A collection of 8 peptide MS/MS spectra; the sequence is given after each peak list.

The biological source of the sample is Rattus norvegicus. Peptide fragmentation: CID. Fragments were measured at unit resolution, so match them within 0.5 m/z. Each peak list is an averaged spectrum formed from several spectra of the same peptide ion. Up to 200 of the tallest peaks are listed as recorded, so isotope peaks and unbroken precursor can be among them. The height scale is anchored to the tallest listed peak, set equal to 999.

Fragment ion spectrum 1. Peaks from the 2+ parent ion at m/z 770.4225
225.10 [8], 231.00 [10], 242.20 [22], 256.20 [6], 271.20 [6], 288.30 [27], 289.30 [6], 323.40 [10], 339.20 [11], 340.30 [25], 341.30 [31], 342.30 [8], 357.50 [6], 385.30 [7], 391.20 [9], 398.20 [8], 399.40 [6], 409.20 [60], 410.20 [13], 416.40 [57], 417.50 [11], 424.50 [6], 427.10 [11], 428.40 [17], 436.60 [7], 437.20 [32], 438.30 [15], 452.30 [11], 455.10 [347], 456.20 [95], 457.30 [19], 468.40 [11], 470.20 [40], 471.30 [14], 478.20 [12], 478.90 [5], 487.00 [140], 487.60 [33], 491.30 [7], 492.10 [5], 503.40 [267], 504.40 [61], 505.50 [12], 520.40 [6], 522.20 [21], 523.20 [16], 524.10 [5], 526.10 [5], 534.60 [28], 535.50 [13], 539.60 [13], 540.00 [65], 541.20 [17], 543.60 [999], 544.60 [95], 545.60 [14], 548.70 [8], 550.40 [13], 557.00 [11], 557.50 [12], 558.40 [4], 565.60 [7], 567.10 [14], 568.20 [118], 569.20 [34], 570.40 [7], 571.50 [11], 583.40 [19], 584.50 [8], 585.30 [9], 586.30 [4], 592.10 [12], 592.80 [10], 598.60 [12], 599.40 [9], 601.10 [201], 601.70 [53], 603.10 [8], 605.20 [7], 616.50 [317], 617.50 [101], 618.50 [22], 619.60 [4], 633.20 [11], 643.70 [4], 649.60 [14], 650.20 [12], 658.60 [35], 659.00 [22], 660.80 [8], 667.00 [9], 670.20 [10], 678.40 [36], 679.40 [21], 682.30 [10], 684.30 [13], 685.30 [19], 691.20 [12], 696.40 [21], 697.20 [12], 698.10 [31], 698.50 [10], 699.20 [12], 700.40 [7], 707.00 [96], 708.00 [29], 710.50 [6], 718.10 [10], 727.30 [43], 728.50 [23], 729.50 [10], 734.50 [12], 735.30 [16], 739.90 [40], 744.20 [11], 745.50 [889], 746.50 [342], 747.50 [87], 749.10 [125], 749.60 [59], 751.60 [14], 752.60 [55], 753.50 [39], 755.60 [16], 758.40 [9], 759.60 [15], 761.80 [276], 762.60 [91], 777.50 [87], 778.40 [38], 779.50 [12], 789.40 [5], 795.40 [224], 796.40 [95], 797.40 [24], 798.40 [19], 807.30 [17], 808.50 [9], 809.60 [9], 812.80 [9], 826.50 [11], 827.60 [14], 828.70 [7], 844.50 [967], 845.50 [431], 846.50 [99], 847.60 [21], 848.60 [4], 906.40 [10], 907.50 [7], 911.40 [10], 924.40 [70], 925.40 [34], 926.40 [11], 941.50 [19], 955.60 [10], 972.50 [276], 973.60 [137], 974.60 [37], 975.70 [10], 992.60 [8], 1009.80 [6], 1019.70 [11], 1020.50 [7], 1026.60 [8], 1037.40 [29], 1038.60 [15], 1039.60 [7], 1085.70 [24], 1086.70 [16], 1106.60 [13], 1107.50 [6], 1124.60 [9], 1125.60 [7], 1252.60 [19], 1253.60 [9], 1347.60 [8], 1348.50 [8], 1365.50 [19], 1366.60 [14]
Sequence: Q[Gln->pyro-Glu]LDDLKVELSQLR
How sure: high
Monoisotopic mass: 1538.8304 Da
Bonds covered: 10 of 12
Ions assigned:
288.30 → y2
416.40 → y3
417.50 → y3+i
437.20 → b4-H2O
455.10 → b4
456.20 → b4+i
487.00 → y8²⁺
503.40 → y4
504.40 → y4+i
543.60 → y9²⁺
568.20 → b5
569.20 → b5+i
601.10 → y10²⁺
616.50 → y5
617.50 → y5+i
658.60 → y11²⁺
678.40 → b6-H2O
696.40 → b6
727.30 → y6-H2O
745.50 → y6
746.50 → y6+i
777.50 → b7-H2O
795.40 → b7
796.40 → b7+i
844.50 → y7
845.50 → y7+i
924.40 → b8
925.40 → b8+i
972.50 → y8
973.60 → y8+i
1037.40 → b9
1038.60 → b9+i
1085.70 → y9
1086.70 → y9+i

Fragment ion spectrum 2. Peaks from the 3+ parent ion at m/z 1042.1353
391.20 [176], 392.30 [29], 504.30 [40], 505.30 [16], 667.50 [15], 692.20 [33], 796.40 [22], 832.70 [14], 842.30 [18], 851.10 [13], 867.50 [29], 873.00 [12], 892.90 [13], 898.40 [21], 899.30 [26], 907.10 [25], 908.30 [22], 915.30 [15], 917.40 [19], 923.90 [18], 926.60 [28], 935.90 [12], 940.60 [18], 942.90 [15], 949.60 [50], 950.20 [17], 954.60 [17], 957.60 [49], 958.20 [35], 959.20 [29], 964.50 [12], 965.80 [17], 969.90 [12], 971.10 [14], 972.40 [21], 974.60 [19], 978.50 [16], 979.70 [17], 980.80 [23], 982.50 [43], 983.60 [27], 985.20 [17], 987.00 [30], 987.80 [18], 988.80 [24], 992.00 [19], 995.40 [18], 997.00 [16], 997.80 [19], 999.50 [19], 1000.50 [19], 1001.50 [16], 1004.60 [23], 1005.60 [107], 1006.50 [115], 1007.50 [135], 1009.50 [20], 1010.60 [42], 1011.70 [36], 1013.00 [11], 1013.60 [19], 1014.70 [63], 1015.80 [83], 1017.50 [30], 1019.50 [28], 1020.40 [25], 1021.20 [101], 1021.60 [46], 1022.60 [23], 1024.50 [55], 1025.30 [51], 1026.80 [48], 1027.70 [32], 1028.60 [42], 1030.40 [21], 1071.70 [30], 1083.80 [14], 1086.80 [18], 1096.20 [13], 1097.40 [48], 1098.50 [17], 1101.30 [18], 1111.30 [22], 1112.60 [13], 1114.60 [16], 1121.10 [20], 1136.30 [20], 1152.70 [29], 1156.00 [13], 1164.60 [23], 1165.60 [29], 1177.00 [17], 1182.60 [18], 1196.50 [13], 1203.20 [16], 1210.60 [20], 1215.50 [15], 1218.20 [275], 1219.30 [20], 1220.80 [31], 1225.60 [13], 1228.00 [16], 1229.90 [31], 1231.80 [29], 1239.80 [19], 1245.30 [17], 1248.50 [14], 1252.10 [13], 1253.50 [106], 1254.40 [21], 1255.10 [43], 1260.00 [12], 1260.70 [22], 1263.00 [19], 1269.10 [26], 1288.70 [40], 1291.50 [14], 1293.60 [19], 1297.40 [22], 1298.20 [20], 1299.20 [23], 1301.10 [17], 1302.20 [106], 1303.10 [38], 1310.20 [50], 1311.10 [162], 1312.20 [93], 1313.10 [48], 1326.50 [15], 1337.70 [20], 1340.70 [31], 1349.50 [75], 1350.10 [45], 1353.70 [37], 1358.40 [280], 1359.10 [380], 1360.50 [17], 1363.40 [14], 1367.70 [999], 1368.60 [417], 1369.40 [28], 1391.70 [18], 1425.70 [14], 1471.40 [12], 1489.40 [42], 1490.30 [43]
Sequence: TDC[Carbamidomethyl]HGGMSGTIYEYGALTIDGEEYIPFK
How sure: fairly high
Monoisotopic mass: 3123.3842 Da
Bonds covered: 6 of 27
Ions assigned:
391.20 → y3
392.30 → y3+i
504.30 → y4
505.30 → y4+i
796.40 → y6
982.50 → y8
983.60 → y8+i
1005.60 → b19-H2O²⁺
1097.40 → y9
1098.50 → y9+i
1210.60 → y10
1302.20 → b24-H2O²⁺
1311.10 → b24²⁺
1358.40 → b25-H2O²⁺
1367.70 → b25²⁺

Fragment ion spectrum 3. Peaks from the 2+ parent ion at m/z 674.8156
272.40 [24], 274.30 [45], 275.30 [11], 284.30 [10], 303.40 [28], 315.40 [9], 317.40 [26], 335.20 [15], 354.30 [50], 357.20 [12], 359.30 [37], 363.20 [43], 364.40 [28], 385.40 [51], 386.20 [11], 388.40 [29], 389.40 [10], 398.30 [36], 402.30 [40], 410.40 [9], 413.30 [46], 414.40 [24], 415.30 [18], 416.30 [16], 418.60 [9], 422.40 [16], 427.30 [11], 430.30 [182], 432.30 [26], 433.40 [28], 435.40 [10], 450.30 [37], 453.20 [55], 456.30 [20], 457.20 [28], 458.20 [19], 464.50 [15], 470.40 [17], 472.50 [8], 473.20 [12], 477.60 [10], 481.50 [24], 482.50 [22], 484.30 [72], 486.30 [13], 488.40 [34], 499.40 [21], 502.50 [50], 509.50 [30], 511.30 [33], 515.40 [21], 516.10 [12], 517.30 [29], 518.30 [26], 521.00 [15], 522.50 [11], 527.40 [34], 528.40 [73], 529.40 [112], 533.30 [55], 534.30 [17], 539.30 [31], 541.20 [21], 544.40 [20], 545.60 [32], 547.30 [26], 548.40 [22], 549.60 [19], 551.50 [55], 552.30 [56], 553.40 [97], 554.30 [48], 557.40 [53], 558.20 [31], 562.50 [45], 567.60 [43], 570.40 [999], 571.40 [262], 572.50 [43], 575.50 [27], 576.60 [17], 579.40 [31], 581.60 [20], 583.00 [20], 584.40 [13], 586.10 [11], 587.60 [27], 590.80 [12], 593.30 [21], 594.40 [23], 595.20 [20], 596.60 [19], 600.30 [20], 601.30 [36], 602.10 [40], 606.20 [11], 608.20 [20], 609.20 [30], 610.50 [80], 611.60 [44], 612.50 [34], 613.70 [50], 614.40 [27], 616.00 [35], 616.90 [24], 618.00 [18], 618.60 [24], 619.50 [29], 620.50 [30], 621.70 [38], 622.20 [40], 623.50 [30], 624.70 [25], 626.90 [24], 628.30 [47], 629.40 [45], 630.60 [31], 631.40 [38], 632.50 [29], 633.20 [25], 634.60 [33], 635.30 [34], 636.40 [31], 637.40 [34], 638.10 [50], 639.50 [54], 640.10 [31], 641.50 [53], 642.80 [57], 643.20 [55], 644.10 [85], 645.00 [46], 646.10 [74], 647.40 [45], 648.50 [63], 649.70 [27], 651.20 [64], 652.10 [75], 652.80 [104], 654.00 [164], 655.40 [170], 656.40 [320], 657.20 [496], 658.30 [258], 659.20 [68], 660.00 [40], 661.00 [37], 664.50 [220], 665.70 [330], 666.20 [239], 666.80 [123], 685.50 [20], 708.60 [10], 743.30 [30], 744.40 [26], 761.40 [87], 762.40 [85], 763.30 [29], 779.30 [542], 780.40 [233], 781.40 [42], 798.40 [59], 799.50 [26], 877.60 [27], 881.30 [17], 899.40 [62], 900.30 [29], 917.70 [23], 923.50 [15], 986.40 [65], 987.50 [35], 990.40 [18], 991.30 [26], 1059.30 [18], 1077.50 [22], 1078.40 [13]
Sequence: Q[Gln->pyro-Glu]NHSTLDPNSPR
How sure: high
Monoisotopic mass: 1347.6167 Da
Bonds covered: 5 of 11
Ions assigned:
359.30 → y3
363.20 → b3
432.30 → b4-H2O
533.30 → b5-H2O
553.40 → y5-NH3 or y10-H2O²⁺
570.40 → y5
571.40 → y5+i
664.50 → b6
665.70 → p-H2O²⁺
685.50 → y6
761.40 → b7-H2O
779.30 → b7
780.40 → b7+i
1077.50 → b10
1078.40 → b10+i

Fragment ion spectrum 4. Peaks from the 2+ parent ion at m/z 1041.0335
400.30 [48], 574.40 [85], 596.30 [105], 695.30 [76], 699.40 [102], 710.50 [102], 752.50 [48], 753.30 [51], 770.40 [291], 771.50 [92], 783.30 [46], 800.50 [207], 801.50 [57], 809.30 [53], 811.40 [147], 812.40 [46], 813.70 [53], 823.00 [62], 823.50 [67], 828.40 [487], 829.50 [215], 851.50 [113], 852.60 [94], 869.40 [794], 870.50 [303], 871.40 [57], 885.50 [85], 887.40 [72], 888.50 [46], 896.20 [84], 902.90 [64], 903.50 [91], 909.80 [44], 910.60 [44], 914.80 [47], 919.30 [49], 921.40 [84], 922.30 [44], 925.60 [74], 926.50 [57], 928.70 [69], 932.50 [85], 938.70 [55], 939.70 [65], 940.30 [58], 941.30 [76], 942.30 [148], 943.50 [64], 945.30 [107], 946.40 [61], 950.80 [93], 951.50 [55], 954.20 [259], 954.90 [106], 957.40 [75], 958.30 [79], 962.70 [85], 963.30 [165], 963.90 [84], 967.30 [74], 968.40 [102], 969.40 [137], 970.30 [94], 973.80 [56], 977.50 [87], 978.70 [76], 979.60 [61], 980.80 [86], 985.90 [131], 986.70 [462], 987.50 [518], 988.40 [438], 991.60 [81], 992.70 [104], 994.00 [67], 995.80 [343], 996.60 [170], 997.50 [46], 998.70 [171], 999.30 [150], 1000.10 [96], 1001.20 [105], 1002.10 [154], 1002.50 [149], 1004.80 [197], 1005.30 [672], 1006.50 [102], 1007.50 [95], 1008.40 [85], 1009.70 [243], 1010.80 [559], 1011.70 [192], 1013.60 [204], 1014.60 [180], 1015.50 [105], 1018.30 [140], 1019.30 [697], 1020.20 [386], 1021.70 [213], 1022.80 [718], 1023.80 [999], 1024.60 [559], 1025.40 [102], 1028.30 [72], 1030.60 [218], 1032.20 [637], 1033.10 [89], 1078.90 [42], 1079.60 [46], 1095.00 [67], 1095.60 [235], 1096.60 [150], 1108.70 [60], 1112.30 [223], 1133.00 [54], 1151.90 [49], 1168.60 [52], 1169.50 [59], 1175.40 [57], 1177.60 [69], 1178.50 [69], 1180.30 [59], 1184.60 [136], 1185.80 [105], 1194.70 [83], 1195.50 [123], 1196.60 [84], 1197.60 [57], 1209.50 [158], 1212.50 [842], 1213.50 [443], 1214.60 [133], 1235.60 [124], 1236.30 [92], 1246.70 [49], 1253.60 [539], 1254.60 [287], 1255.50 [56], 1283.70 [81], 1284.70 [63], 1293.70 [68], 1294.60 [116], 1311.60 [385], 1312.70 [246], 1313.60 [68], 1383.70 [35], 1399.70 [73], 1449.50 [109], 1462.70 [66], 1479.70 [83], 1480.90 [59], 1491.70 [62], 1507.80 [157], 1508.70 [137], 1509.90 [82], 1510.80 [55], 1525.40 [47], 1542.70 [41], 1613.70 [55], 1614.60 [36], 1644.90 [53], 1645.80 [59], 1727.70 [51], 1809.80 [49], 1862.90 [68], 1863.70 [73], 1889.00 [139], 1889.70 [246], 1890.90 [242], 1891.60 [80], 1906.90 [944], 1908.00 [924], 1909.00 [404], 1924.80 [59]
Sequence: RVVIAC[Carbamidomethyl]EGTPEVPVHFDR
How sure: high
Monoisotopic mass: 2080.0524 Da
Bonds covered: 11 of 17
Ions assigned:
699.40 → b6
753.30 → y6-NH3
770.40 → y6
771.50 → y6+i
800.50 → a7
811.40 → b7-NH3
812.40 → b7-NH3+i
828.40 → b7
829.50 → b7+i
869.40 → y7
870.50 → y7+i
885.50 → b8
968.40 → b9-H2O
969.40 → b9-NH3
970.30 → b9-NH3+i
1032.20 → p-H2O²⁺
1095.60 → y9
1096.60 → y9+i
1178.50 → y10-H2O
1184.60 → a11
1195.50 → b11-NH3
1196.60 → y10
1197.60 → y10+i
1212.50 → b11
1213.50 → b11+i
1235.60 → y11-H2O
1253.60 → y11
1254.60 → y11+i
1293.70 → b12-H2O
1294.60 → b12-NH3
1311.60 → b12
1312.70 → b12+i
1507.80 → b14
1508.70 → b14+i
1542.70 → y13
1613.70 → y14
1614.60 → y14+i
1644.90 → b15
1645.80 → b15+i
1906.90 → b17
1908.00 → b17+i

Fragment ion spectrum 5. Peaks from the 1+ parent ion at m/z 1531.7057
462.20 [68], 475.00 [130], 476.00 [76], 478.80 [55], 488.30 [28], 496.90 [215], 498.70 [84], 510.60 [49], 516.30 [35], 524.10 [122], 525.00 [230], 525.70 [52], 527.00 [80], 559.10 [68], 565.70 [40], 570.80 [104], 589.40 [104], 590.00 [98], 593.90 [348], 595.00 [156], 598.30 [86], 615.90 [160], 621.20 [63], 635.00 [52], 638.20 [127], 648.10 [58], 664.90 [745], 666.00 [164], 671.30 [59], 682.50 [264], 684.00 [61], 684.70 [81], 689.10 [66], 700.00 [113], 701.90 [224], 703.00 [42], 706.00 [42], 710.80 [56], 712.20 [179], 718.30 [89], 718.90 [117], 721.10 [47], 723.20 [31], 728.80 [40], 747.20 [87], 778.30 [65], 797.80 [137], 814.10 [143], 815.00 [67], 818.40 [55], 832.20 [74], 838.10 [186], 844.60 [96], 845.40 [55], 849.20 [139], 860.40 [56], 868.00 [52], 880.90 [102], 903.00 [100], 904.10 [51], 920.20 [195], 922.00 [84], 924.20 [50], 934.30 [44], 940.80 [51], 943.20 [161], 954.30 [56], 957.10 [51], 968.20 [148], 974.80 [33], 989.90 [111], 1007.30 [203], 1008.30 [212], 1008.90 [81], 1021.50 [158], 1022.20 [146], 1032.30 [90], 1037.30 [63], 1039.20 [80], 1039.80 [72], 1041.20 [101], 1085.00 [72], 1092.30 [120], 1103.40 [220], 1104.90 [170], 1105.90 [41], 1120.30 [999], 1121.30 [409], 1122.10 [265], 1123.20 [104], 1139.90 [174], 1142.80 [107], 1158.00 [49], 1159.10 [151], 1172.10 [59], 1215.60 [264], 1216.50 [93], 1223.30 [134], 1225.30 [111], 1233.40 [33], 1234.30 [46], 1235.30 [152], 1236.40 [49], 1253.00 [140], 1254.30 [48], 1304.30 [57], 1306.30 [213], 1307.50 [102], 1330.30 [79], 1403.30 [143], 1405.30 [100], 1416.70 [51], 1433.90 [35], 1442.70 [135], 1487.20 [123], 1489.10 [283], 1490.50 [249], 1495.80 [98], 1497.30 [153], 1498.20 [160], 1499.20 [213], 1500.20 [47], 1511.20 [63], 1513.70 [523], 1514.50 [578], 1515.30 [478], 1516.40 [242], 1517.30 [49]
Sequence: Q[Gln->pyro-Glu]NADISAMQDTINK
How sure: high
Monoisotopic mass: 1530.6984 Da
Bonds covered: 7 of 13
Ions assigned:
475.00 → y4
525.00 → b5
593.90 → b6-H2O
595.00 → b6-H2O+i
664.90 → b7-H2O
666.00 → b7-H2O+i
814.10 → b8
815.00 → b8+i
849.20 → y7
920.20 → y8
924.20 → b9-H2O
1007.30 → y9
1039.20 → b10-H2O
1120.30 → y10
1121.30 → y10+i
1235.30 → y11
1236.40 → y11+i
1514.50 → p-NH3

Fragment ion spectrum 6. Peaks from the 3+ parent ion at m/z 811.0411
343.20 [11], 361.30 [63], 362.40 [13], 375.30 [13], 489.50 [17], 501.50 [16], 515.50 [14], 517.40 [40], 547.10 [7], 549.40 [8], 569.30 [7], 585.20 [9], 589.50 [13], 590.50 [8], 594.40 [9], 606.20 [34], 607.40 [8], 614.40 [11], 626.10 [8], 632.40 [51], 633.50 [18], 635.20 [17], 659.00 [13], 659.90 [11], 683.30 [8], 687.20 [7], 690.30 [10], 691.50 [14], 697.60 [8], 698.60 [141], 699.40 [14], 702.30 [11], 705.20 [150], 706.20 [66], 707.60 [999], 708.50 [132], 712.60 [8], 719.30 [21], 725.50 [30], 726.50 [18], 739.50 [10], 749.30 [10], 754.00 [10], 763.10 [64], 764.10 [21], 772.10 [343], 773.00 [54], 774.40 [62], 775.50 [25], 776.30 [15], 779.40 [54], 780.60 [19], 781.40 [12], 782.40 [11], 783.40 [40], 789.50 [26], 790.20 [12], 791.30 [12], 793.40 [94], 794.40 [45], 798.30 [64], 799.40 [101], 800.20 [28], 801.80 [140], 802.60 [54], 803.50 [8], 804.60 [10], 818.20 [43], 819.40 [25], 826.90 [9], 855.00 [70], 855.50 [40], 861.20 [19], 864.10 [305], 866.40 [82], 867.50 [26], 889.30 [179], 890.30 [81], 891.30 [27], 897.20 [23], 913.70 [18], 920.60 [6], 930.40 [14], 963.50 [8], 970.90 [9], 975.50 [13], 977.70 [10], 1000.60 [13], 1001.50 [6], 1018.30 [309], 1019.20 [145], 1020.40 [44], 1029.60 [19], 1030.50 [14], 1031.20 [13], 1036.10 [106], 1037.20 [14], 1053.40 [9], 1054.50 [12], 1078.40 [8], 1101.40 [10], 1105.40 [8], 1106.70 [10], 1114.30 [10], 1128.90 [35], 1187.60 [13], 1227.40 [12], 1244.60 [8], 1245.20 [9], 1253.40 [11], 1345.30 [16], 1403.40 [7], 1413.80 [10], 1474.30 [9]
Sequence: VDFEDVIAEPEGTYSFDGVWR
How sure: high
Monoisotopic mass: 2430.1016 Da
Bonds covered: 10 of 20
Ions assigned:
361.30 → y2
362.40 → y2+i
517.40 → y4
606.20 → b5
632.40 → y5
633.50 → y5+i
698.60 → y12-H2O²⁺
705.20 → b6
706.20 → b6+i
707.60 → y12²⁺
772.10 → y13²⁺
774.40 → b14-H2O²⁺
779.40 → y6
780.60 → y6+i
783.40 → b14²⁺
798.30 → y14-H2O²⁺
855.00 → y15-H2O²⁺
864.10 → y15²⁺
866.40 → y7
867.50 → y7+i
889.30 → b8
890.30 → b8+i
1018.30 → b9
1019.20 → b9+i
1128.90 → b20²⁺

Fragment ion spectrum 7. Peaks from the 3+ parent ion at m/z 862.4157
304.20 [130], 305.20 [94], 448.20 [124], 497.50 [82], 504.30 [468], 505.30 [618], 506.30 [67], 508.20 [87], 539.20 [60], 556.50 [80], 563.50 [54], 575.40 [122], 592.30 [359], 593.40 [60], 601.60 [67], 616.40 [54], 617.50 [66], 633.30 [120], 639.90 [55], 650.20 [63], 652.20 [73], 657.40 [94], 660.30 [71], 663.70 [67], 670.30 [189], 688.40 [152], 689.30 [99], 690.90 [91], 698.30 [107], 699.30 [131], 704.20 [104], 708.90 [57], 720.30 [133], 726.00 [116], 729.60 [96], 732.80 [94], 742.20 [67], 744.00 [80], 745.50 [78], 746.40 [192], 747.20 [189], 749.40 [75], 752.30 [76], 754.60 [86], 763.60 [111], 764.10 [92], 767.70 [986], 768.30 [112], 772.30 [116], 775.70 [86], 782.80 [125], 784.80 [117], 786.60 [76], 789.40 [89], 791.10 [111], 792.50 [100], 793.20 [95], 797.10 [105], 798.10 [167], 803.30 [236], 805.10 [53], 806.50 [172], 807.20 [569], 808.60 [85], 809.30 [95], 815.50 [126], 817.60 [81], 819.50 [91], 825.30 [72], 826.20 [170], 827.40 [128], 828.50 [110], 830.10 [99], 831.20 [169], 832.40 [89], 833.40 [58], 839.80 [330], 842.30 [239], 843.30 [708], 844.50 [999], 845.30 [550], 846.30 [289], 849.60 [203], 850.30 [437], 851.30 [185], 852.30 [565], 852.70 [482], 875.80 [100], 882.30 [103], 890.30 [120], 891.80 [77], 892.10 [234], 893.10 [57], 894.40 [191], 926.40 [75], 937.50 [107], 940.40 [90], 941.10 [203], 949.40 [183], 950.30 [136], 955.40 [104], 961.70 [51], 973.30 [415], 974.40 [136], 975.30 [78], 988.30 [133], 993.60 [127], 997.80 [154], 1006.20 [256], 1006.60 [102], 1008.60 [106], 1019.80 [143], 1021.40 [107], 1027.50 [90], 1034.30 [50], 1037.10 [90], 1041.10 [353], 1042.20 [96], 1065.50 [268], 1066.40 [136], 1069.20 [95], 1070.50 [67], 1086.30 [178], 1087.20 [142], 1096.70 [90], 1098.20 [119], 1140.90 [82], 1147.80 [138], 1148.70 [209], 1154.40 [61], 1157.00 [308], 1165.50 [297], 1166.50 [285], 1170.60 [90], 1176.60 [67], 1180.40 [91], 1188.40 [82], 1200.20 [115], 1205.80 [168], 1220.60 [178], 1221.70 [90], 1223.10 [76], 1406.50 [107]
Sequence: SSVTSLLDGLSQAFGEVSSQSGGTDR
How sure: high
Monoisotopic mass: 2584.2253 Da
Bonds covered: 17 of 25
Ions assigned:
448.20 → y4
505.30 → y5
506.30 → y5+i
592.30 → y6
593.40 → y6+i
660.30 → a7
663.70 → y13²⁺
670.30 → b7-H2O
688.40 → b7
699.30 → y14²⁺
720.30 → y7
763.60 → y15²⁺
803.30 → b8
807.20 → y8
842.30 → b9-H2O
892.10 → y18²⁺
894.40 → y9
949.40 → y19²⁺
955.40 → b10-H2O
973.30 → b10
974.40 → b10+i
1006.20 → y20²⁺
1041.10 → b21²⁺
1098.20 → b23²⁺
1148.70 → b24²⁺
1157.00 → y23²⁺
1188.40 → b12
1406.50 → b14

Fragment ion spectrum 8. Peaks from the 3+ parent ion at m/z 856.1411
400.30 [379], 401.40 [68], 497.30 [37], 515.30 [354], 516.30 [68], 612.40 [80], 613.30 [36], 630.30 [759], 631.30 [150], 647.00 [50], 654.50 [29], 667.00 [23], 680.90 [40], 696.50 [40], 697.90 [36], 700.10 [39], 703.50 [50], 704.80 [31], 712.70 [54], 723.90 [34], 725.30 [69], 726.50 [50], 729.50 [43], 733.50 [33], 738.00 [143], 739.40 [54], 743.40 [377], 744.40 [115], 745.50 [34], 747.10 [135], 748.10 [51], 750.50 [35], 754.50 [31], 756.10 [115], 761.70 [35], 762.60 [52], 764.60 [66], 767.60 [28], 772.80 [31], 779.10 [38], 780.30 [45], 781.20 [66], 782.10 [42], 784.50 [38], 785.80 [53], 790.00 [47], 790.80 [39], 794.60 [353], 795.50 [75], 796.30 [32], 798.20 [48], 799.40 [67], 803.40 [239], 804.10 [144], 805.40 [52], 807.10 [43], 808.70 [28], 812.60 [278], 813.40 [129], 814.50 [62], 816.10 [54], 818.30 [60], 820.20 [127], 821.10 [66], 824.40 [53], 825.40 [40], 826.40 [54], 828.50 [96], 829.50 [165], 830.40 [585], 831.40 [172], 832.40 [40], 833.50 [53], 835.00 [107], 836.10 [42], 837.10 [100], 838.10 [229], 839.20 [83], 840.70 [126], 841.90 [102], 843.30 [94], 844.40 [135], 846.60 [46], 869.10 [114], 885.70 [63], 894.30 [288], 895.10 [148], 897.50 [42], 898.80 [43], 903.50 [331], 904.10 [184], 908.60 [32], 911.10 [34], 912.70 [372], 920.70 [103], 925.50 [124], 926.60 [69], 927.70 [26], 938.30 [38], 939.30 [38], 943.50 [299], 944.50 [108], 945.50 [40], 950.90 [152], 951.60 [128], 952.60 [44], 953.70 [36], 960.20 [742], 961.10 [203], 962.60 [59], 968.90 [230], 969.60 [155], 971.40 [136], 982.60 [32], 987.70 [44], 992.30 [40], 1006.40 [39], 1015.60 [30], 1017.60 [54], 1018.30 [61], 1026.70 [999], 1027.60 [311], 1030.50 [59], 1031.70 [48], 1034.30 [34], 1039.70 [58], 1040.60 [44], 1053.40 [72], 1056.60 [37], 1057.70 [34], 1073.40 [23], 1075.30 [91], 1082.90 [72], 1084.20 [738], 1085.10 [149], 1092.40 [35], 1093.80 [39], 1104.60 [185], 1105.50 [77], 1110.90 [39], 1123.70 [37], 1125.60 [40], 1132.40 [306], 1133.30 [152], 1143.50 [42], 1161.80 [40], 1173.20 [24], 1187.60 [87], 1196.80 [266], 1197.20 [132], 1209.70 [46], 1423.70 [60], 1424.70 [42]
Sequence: TGLLQLSGPDKVTISLLSLDDPQR
How sure: high
Monoisotopic mass: 2565.4014 Da
Bonds covered: 12 of 23
Ions assigned:
400.30 → y3
401.40 → y3+i
497.30 → y4-H2O
515.30 → y4
516.30 → y4+i
630.30 → y5
631.30 → y5+i
743.40 → y6
744.40 → y6+i
747.10 → b15-H2O²⁺
756.10 → b15²⁺
812.60 → b16²⁺
830.40 → y7
831.40 → y7+i
869.10 → b17²⁺
903.50 → b18-H2O²⁺
912.70 → b18²⁺
925.50 → y8-H2O
926.60 → y8-H2O+i
943.50 → y8
944.50 → y8+i
960.20 → b19-H2O²⁺
971.40 → y18²⁺
982.60 → b10
1026.70 → b20²⁺
1056.60 → y9
1075.30 → b21-H2O²⁺
1084.20 → b21²⁺
1125.60 → y10-H2O
1132.40 → b22²⁺
1196.80 → b23²⁺
1209.70 → b12